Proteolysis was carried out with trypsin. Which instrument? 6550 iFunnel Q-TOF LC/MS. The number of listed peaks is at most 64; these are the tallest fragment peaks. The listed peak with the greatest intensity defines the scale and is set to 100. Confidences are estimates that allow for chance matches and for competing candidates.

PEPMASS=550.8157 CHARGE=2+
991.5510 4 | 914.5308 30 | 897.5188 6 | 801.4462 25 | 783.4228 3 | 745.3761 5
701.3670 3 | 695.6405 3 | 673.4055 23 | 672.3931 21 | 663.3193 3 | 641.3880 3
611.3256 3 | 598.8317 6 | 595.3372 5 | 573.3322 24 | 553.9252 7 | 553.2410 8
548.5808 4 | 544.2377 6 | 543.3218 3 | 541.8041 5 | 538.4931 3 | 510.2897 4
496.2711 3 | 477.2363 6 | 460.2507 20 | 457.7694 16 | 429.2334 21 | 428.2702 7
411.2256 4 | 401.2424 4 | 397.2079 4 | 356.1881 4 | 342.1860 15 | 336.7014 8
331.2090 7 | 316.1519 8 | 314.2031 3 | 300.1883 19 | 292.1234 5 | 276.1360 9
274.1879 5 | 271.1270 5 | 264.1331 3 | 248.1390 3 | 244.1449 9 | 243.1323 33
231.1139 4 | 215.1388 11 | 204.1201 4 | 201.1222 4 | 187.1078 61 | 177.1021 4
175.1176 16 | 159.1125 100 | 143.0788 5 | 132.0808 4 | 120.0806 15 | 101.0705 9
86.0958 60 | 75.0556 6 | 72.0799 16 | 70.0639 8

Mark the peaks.
175.12  y1
274.19  y2
331.21  y3
460.25  y4
573.33  y5
672.39  y6
336.70  y6^2
801.45  y7
914.53  y8
457.77  y8^2
187.11  b2
300.19  b3
429.23  b4
641.39  b6
783.42  y7-H2O
411.23  b4-H2O
510.29  b5-H2O
159.11  a2
401.24  a4
541.80  p-H2O^2
215.14  int(LE-CO)
243.13  int(LE)
72.08  V immonium
86.10  L/I immonium

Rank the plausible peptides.
  SVLEVLEGVR, probability 99%

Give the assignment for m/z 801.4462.
The signal at m/z 801.4462 corresponds to y7, namely the last 7 residues (EVLEGVR), charge 1+.

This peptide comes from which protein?
oligopeptidase A (prlC, A0ABR6V6U2), residues 583 to 592.